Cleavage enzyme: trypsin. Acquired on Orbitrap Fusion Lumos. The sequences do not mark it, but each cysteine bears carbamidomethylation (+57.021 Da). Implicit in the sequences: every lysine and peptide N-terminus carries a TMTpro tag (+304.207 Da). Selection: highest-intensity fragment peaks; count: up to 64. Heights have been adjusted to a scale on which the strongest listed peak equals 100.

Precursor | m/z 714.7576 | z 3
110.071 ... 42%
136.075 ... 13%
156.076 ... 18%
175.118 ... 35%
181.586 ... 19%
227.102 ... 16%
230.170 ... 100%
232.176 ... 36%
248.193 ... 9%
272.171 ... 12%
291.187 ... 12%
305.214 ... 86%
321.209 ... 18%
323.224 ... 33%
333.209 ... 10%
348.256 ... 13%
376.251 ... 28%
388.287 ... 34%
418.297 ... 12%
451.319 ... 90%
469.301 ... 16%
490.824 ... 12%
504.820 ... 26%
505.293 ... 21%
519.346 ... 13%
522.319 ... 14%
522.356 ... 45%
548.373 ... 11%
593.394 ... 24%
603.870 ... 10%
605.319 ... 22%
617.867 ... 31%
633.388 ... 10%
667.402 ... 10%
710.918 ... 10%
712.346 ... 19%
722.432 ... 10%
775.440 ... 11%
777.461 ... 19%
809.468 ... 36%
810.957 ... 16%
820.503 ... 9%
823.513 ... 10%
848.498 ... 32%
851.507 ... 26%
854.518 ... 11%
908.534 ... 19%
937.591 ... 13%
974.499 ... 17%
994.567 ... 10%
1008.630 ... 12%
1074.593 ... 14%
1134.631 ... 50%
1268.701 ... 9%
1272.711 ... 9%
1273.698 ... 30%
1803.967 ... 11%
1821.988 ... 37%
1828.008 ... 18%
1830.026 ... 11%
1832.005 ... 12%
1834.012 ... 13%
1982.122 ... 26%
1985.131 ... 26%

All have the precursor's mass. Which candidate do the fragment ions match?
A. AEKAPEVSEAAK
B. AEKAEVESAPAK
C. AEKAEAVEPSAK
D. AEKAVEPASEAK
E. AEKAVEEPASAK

AEKAPEVSEAAK, candidate A.

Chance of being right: 0.99
What each peak is: [(451.319, "y1"), (522.356, "y2"), (593.394, "y3"), (722.432, "y4"), (809.468, "y5"), (908.534, "y6"), (1134.631, "y8"), (376.251, "b1"), (505.293, "b2"), (937.591, "b3"), (469.301, "b3++"), (1008.630, "b4"), (504.820, "b4++"), (617.867, "b6++"), (667.402, "b7++"), (710.918, "b8++"), (775.440, "b9++"), (810.957, "b10++"), (348.256, "a1"), (633.388, "internal-EKA"), (305.214, "tag ion")]